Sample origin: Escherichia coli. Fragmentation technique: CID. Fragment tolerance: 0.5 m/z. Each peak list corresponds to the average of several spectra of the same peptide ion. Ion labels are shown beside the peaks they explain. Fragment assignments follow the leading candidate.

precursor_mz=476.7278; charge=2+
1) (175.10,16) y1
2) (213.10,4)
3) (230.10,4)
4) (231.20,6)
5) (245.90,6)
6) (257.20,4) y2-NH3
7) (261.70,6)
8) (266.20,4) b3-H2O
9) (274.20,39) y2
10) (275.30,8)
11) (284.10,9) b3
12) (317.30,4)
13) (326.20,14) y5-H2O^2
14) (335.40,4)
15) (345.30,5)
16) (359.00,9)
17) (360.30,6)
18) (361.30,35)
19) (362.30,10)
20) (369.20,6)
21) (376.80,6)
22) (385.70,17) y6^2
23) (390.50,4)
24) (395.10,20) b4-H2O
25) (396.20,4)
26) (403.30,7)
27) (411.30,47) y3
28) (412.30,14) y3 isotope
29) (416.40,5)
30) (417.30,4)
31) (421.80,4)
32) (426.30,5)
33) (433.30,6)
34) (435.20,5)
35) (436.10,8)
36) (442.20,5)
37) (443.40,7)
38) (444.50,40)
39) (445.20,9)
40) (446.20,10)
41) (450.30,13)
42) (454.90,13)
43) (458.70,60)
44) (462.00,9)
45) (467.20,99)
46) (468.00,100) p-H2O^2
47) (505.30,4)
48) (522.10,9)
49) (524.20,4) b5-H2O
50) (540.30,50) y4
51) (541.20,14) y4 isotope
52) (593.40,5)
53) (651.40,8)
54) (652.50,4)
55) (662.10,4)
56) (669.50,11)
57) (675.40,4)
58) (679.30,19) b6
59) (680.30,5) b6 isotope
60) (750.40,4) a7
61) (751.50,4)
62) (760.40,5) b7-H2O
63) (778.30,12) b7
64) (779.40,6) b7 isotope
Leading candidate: Q[Gln->pyro-Glu]ATEEHVR [99%]
Modified residues: cyclisation to pyroglutamate on Q1
Elemental formula: C39H61N13O15
Protein match: Oxaloacetate tautomerase YcgM (ycgM, P76004)
Residues: 83-90
Order taken from the database: Q1-A2